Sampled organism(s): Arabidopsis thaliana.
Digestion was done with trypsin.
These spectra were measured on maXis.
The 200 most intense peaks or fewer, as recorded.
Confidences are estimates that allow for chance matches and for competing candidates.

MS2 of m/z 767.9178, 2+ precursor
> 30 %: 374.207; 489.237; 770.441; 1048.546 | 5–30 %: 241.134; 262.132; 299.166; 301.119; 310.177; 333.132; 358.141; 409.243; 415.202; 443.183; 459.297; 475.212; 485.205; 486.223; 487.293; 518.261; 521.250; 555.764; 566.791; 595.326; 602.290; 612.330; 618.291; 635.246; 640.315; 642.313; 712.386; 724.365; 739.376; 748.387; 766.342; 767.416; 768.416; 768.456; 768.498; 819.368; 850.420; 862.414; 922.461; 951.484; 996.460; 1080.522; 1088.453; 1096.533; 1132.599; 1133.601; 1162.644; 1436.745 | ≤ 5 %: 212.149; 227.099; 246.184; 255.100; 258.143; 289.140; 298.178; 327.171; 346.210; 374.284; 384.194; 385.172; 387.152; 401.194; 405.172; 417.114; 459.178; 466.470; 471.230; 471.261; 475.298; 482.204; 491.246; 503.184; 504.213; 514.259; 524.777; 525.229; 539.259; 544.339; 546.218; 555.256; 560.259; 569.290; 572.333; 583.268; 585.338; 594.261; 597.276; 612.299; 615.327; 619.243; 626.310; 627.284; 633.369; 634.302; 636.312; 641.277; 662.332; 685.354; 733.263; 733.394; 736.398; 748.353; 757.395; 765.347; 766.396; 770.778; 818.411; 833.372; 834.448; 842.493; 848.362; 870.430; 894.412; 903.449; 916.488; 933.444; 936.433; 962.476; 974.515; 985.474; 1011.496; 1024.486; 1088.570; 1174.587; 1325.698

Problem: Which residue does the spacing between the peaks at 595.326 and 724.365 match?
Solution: Observed 129.039, residue mass 129.043, matched to glutamate (E).

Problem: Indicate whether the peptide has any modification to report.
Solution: Negative.

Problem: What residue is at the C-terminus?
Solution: Lysine (K)

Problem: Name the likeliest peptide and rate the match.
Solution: LPYIPGAVEWVYK
Match probability: 0.99

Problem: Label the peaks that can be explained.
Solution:
* 310.177 = y2
* 409.243 = y3
* 595.326 = y4
* 724.365 = y5
* 951.484 = y8
* 1048.546 = y9
* 524.777 = y9++
* 374.207 = b3
* 487.293 = b4
* 346.210 = a3
* 459.297 = a4
* 471.261 = PYIP internal

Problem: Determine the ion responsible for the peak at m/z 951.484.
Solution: For m/z 951.484, the assignment is y8: the last 8 residues (GAVEWVYK), charge 1+.

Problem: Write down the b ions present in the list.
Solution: b3 and b4.

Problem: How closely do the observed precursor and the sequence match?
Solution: The mass error is -1.4 ppm, as the calculated m/z is 767.9189.